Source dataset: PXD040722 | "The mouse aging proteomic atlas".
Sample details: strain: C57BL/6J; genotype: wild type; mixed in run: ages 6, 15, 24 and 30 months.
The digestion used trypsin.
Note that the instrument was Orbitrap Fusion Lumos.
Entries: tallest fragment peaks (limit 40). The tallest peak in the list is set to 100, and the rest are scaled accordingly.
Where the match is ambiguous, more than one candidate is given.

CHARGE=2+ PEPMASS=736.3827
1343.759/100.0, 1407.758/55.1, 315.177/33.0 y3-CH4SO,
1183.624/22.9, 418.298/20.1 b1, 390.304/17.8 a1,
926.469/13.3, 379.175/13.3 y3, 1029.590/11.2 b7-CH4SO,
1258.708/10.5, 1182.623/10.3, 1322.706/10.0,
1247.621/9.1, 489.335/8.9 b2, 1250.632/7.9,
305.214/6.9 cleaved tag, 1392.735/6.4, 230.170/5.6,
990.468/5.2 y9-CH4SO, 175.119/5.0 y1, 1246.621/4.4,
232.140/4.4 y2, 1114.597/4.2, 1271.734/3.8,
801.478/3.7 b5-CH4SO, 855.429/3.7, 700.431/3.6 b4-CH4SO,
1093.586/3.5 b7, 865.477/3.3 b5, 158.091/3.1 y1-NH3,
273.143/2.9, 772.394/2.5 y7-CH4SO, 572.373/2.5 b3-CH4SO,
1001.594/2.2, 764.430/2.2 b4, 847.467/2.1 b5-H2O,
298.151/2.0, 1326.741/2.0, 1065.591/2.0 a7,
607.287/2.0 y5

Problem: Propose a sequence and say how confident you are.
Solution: (+304.21)-IAM(+15.99)QTLDM(+15.99)GR (secure, 99%)

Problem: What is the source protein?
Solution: Short-chain specific acyl-CoA dehydrogenase, mitochondrial (Acads, Q07417), residues 263 to 272.

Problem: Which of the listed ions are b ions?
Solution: b1, b2, b4, b5 and b7.

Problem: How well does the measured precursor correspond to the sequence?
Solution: A theoretical m/z of 736.3820 puts the error at +0.9 ppm.